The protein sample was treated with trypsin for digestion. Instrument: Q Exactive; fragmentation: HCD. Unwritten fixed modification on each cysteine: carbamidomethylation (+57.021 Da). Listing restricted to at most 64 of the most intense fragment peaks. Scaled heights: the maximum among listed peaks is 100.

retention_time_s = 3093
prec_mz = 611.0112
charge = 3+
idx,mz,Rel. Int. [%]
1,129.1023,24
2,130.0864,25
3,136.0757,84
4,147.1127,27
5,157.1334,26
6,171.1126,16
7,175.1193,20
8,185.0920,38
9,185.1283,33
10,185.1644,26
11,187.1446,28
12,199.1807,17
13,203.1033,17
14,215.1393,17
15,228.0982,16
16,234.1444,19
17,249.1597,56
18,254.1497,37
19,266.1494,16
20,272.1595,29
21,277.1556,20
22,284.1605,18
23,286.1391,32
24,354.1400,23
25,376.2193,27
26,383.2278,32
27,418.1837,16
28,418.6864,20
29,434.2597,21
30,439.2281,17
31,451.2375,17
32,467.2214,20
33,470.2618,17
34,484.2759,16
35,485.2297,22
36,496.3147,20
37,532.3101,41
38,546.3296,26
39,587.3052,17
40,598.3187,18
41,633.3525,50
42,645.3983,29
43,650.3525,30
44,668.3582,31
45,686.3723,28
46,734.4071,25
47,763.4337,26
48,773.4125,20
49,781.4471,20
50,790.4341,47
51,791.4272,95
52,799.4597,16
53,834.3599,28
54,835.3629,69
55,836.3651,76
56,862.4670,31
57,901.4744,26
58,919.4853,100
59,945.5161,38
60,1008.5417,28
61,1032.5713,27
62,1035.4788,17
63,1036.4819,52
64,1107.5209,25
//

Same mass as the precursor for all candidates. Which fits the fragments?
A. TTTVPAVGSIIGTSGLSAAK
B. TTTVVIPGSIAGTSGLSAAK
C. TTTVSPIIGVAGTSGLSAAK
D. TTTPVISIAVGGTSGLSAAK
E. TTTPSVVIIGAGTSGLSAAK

The answer is E. Ion types: b and y; matched: 7 for A, 8 for B, 9 for C, 7 for D and 13 for E.

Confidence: 0.99
Interpreted peaks: 147.1127 y1 +K | 376.2193 y4 +SAA | 546.3296 y6 +GL | 633.3525 y7 +S | 734.4071 y8 +T | 791.4272 y9 +G | 862.4670 y10 +A | 919.4853 y11 +G | 1032.5713 y12 +I | 203.1033 b2 +TT | 587.3052 b6 | 686.3723 b7 +V | 799.4597 b8 +I | 129.1023 y1-H2O | 130.0864 y1-NH3 | 272.1595 y3-NH3 | 773.4125 y9-H2O | 901.4744 y11-H2O | 451.2375 y11-H2O²⁺ | 185.0920 b2-H2O | 286.1391 b3-H2O | 668.3582 b7-H2O | 781.4471 b8-H2O | 266.1494 int PSV-H2O | 284.1605 int PSV | 383.2278 int PSVV | 496.3147 int PSVVI